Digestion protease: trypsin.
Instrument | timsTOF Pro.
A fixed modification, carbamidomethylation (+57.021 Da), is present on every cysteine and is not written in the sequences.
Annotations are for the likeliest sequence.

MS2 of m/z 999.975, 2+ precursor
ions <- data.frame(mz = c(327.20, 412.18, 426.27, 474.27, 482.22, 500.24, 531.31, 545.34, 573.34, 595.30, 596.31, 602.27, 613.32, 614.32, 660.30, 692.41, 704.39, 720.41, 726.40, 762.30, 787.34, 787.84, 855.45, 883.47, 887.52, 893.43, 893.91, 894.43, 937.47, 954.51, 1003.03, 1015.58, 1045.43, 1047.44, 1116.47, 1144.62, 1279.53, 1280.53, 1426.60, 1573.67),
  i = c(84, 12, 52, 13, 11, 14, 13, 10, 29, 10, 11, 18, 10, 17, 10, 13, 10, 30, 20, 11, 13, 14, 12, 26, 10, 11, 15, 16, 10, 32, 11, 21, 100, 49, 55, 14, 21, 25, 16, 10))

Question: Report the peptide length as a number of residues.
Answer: 16 residues in total.

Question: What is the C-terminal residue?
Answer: Lysine, K.

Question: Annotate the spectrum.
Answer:
y(5)	602.27
y(6)	762.30
y(8)	1045.43
y(9)	1116.47
y(10)	1279.53
y(11)	1426.60
y(12)	1573.67
y(12)^2	787.34
y(14)^2	893.43
b(3)	327.20
b(4)	426.27
b(5)	573.34
b(6)	720.41
b(7)	883.47
b(8)	954.51
b(8)-NH3	937.47
a(5)	545.34
a(6)	692.41
y(12)^2+i	787.84
y(10)+i	1280.53

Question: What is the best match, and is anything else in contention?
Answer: NVLVFFYAPWCGHCTK
Probability: 99%
Apparently also in the isolation window: EELQLLQEQGSLVGEVVK [z=2] - b(4) 500.24, y(5) 531.31, b(5) 613.32, b(6) 726.40, y(9) 887.52, y(10) 1015.58, y(11) 1144.62